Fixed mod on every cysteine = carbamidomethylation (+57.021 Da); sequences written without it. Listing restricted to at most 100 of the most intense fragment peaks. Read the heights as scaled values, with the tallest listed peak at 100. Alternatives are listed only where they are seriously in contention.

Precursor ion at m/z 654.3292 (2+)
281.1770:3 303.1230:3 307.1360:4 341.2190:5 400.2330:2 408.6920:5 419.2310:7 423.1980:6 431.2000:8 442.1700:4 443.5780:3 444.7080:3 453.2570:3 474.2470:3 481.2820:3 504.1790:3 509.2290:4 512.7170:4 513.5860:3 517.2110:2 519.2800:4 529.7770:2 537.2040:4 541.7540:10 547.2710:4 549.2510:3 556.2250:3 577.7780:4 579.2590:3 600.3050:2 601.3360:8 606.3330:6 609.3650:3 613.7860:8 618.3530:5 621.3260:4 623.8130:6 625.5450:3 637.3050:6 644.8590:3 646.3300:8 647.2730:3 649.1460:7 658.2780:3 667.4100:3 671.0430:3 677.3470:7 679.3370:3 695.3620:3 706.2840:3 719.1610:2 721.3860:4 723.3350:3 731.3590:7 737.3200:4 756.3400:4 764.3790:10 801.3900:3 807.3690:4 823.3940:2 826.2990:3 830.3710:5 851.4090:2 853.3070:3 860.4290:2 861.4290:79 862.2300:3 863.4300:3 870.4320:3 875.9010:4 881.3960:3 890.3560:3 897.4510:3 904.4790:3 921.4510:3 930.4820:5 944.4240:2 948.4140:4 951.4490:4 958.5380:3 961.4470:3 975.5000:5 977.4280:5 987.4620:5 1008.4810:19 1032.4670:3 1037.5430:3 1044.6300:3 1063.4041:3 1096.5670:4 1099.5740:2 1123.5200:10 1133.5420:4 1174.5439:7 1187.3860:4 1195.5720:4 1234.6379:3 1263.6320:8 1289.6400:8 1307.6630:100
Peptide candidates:
  LADFPSASACLR [almost certain]
Molecular formula: C56H90N16O18S
Monoisotopic mass: 1306.6340 Da
Share of listed intensity explained: 41%
Cleavages seen: 8 of 11
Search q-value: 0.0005
Residues the ladder does not order: L1-A2, A7-S8, C10-L11
Peak labels:
431.2000	y3-NH3
519.2800	y4
677.3470	y6
764.3790	y7
860.4290	b9
861.4290	y8
1008.4810	y9
1123.5200	y10
1133.5420	b11
1307.6630	precursor

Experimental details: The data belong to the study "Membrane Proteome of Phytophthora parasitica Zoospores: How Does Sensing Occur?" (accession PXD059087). Sample: Phytophthora nicotianae. Conditions of this sample: material: zoospore flagella membrane fraction; time: zoospore stage; medium: V8 liquid medium, then 2% water agar for 7 days, zoospores released in water; extract: membrane-enriched (Mem-PER), SDS-PAGE gel band in-gel tryptic digest. The digestion used trypsin. MS instrument: timsTOF Pro.